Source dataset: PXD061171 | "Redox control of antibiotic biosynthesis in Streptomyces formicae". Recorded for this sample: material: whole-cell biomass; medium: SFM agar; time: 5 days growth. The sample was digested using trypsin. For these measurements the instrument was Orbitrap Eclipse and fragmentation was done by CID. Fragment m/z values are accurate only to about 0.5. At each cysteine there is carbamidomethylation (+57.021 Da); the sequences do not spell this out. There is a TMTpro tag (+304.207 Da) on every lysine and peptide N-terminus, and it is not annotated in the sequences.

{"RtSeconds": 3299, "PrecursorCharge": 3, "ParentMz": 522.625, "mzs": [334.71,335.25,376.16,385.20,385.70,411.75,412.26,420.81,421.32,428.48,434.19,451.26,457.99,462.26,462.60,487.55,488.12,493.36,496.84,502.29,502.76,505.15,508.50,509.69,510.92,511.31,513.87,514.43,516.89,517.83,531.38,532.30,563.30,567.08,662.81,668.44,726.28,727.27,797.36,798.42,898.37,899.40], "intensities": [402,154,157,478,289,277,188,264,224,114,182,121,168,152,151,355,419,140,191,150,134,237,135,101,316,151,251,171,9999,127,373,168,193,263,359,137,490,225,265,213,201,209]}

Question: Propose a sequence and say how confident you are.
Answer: ILHTAYETGTR
Probability correct: 99%

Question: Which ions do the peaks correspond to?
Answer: p-H2O+++ (516.89) | y6 (726.28) | b4++ (385.20) | b3++ (334.71) | b2 (531.38) | b5-H2O++ (411.75) | y7 (797.36) | b5++ (420.81) | y6 13C (727.27) | y8 (898.37) | y5 (563.30) | b2 13C (532.30)

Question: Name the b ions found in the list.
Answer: b2, b3, b4 and b5.

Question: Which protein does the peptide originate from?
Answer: Oxidoreductase with transcriptional repressor domain (KY5_7169, A0A291QKY2), residues 108 to 118.